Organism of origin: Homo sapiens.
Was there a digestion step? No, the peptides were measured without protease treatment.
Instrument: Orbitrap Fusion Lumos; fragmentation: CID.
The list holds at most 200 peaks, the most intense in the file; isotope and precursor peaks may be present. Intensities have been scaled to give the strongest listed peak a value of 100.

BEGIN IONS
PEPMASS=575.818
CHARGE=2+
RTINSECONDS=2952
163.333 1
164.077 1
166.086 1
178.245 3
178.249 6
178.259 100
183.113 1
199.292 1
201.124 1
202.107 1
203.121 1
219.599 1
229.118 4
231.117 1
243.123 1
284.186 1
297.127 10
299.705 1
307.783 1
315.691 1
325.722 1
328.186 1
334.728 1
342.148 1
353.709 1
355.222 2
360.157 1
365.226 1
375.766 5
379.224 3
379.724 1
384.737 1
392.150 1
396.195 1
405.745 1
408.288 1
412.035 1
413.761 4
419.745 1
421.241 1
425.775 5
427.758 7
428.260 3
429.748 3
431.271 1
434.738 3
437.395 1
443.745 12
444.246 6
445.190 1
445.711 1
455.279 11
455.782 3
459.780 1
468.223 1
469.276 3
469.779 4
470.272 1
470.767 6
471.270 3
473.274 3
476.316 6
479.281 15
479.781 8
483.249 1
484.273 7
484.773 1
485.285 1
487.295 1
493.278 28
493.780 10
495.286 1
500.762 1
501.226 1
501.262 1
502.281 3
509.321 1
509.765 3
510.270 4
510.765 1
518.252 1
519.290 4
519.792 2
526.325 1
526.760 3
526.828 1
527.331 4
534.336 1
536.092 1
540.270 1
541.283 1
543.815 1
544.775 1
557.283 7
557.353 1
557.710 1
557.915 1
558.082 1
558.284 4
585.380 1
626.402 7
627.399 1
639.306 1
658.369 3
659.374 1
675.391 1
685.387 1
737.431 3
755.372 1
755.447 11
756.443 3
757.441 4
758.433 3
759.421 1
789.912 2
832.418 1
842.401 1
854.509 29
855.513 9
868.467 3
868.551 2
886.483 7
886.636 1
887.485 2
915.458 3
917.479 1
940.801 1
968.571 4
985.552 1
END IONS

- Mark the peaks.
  [(166.086, "y1"), (297.127, "y2"), (328.186, "internal-VEV"), (342.148, "internal-EVM-H2O"), (360.157, "internal-EVM"), (396.195, "y3"), (427.758, "b7²⁺"), (428.260, "b7²⁺ 13C"), (484.273, "b8-H2O²⁺"), (484.773, "b8-H2O²⁺ 13C"), (493.278, "b8²⁺"), (493.780, "b8²⁺ 13C"), (509.321, "b4-H2O"), (527.331, "b4"), (626.402, "b5"), (737.431, "b6-H2O"), (755.447, "b6"), (854.509, "b7"), (855.513, "b7 13C"), (985.552, "b8")]

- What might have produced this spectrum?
  REKIVEVMF
Certainty: firm

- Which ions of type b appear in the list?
  b4, b5, b6, b7 and b8.

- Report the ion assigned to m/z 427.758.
  m/z 427.758 is due to b7²⁺, that is, the first 7 residues (REKIVEV), charge 2+.

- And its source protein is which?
  Actin-related protein 2 (ACTR2, P61160), residues 120 to 128.

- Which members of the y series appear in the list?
  y1, y2 and y3.